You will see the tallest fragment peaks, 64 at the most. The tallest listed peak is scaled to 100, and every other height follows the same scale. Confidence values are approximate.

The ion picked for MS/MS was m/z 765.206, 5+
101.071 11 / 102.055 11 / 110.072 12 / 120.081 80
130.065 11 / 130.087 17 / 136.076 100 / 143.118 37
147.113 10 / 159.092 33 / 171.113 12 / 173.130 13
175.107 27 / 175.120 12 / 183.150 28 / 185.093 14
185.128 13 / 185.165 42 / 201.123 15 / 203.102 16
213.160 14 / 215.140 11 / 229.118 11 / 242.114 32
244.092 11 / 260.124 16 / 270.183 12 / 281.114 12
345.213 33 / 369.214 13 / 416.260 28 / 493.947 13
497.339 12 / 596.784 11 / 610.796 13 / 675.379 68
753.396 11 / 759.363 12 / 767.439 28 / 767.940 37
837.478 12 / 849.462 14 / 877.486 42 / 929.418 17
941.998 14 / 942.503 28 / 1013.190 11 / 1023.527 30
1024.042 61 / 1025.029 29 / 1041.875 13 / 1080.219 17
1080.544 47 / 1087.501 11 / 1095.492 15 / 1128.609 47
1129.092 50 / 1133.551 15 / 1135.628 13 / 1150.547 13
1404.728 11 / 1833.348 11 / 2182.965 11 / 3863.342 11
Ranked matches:
1) TTGIVLDSGDGVTHNVPIYEGYALPHAIMRLDLAGR | probable, 90%
Calculated mass: 3820.9570 Da; Explained intensity: 40%; Bonds covered: 10 of 35; Measured neutral mass: 3820.994 Da; Residues whose order the peaks leave open: I4-V16, P17-I18, G21-Y22, A23-L24, P25-D32, L33-G35
Peak annotations: imm(E) (102.055) | imm(H) (110.072) | imm(Y) (136.076) | a2 (175.107) | y1 (175.120) | b2-H2O (185.093) | b2 (203.102) | b3-H2O (242.114) | b3 (260.124) | int GIV (270.183) | y4 (416.260) | y12++ (675.379) | y14++ (767.439) | y14++ isotope (767.940) | y16++ (877.486) | y17++ (941.998) | y17++ isotope (942.503) | y18++ (1023.527) | y20++ (1128.609)

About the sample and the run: Organism: Homo sapiens. The sample: material: prostate tissue (FFPE radical prostatectomy); extract: whole cell protein extract, SAX fractionated; method: Super-SILAC spike-in reference, Q Exactive. Protein cleavage by trypsin. Tandem mass spectra were obtained by HCD.